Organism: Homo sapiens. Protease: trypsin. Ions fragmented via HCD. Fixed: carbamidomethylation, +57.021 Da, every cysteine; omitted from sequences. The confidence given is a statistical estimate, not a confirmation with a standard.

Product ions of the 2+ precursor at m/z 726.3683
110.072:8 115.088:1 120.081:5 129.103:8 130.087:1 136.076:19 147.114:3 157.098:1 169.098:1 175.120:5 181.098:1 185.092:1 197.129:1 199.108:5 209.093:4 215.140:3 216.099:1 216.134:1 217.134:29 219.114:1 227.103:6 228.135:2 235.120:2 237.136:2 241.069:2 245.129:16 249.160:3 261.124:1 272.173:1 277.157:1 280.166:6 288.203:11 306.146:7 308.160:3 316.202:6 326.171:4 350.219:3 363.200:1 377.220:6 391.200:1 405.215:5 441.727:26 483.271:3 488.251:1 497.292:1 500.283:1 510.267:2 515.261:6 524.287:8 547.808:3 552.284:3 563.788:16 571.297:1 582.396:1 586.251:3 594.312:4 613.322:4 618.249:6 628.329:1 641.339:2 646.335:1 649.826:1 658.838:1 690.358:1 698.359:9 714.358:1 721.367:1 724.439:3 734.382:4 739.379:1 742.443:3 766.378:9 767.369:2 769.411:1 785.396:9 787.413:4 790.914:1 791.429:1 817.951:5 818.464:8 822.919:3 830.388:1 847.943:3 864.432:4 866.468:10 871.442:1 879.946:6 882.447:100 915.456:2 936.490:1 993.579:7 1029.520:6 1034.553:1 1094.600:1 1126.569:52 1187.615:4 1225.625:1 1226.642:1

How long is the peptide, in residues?
A total of 15 residues.

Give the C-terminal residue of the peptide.
Arginine (R)

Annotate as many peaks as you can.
[(175.120, "y(1) +R"), (272.173, "y(2) +P"), (483.271, "y(5) +GPG"), (641.339, "y(7) +SA"), (698.359, "y(8) +G"), (785.396, "y(9) +S"), (882.447, "y(10) +P"), (441.727, "y(10)^2"), (1029.520, "y(11) +F"), (515.261, "y(11)^2"), (1126.569, "y(12) +P"), (563.788, "y(12)^2"), (613.322, "y(13)^2 +V"), (227.103, "b(2) +EP"), (326.171, "b(3) +V"), (864.432, "y(10)-H2O"), (209.093, "b(2)-H2O"), (308.160, "b(3)-H2O"), (405.215, "b(4)-H2O"), (552.284, "b(5)-H2O"), (199.108, "a(2)"), (157.098, "int PS-CO"), (185.092, "int PS"), (197.129, "int PV"), (216.099, "int GSA"), (217.134, "int PF-CO"), (245.129, "int PF"), (120.081, "imm F")]

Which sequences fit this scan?
EPVPFPSGSAGPGPR
Chance of being right: 99%

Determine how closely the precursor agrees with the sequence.
Theoretical m/z = 726.3675, thus error = +1.1 ppm.